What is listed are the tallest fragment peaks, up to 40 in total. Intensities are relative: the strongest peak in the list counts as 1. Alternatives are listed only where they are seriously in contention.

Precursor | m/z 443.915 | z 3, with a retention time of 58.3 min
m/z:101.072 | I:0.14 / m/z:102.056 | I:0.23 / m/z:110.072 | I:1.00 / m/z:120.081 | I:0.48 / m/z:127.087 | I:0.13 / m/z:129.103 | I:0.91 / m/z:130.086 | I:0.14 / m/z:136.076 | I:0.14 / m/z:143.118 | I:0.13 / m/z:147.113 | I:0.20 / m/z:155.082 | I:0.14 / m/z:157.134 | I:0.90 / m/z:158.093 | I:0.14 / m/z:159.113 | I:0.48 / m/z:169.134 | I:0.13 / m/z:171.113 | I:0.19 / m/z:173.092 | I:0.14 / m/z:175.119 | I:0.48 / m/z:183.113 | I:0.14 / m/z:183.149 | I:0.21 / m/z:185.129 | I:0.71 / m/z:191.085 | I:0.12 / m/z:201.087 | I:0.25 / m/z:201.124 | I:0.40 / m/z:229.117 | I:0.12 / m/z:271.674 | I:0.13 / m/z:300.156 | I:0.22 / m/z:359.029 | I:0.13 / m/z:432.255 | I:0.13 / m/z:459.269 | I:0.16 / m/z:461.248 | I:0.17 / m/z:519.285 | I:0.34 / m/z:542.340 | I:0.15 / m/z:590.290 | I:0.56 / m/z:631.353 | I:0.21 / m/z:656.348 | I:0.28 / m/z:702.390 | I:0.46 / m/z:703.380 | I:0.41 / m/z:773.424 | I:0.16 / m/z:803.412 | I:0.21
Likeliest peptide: KVAEVFHSVASR (0.90)
Modified residues: none
Intensity explained: 30%
Protein: Ubiquinone/menaquinone biosynthesis C-methyltransferase UbiE (ubiE, Q7WF12)
Position in protein: 33-44
Taxon: Bordetella bronchiseptica
Observed mass: 1328.723 Da
Annotated peaks:
102.056 → immonium E
110.072 → immonium H
120.081 → immonium F
158.093 → y(1)-NH3
175.119 → y(1)
300.156 → int. VAE
432.255 → y(4)
519.285 → y(5)
656.348 → y(6)
803.412 → y(7)

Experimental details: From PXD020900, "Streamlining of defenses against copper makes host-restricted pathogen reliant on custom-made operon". Organism(s): Bordetella bronchiseptica. The sample: material: cells; medium: Stainer-Scholte medium. Protease: trypsin. The spectra were recorded on Q Exactive.